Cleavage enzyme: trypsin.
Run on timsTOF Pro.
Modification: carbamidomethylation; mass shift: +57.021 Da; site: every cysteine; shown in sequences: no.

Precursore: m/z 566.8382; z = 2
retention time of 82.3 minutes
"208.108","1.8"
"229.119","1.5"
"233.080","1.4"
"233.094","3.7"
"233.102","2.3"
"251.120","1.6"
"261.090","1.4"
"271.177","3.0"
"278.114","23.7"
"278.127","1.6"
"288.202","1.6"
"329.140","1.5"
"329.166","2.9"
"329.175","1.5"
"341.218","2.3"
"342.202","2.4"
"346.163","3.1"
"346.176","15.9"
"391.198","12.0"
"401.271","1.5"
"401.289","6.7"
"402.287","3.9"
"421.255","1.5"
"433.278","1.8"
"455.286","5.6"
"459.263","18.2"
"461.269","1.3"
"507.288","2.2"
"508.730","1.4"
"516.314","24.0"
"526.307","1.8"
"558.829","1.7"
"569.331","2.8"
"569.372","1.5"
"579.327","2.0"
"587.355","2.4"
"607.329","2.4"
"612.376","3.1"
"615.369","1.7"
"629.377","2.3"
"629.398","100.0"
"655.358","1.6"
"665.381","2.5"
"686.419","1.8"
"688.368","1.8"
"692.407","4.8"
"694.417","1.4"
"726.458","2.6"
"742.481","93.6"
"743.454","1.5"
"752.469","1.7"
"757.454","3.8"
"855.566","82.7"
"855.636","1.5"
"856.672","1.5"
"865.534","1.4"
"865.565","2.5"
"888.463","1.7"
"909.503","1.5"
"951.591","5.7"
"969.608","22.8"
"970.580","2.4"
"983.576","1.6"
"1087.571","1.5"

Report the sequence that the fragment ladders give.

Precursor at m/z 566.8382 and 2+, hence neutral mass 1131.662 Da.

In the y series, reading runs from the C-terminus and begins at water plus a proton (19.018):
y2 288.202: +269.184 = perhaps L/I + R (order unknown)
y3 401.289: +113.087 = L/I
y4 516.314: +115.025 = D
y5 629.398: +113.084 = L/I
y6 742.481: +113.083 = L/I
y7 855.566: +113.085 = L/I
y8 969.608: +114.042 = N
From the final y ion to the whole peptide (MH+): 163.06 = Y

b series read N-terminus first; origin at a proton (1.007):
b2 278.114: +277.107 = perhaps N + Y (order unknown)
b3 391.198: +113.084 = L/I

From these steps alone: YNLLLDL<269.184>. L stands for leucine or isoleucine, which have the same mass.

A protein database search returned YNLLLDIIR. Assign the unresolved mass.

269.184 Da is IR, whose residues add up to 269.185.
The peptide's calculated mass is 1131.665 Da.

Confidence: high, 99%
Annotated peaks: internal-LD = 229.119; b2-NH3 = 261.090; y2-NH3 = 271.177; b2 = 278.114; y2 = 288.202; internal-NLL = 341.218; internal-LLD = 342.202; b3 = 391.198; y3 = 401.289; internal-LLLD = 455.286; y4 = 516.314; y5-NH3 = 612.376; y5 = 629.398; y6 = 742.481; y7 = 855.566; y8-H2O = 951.591; y8 = 969.608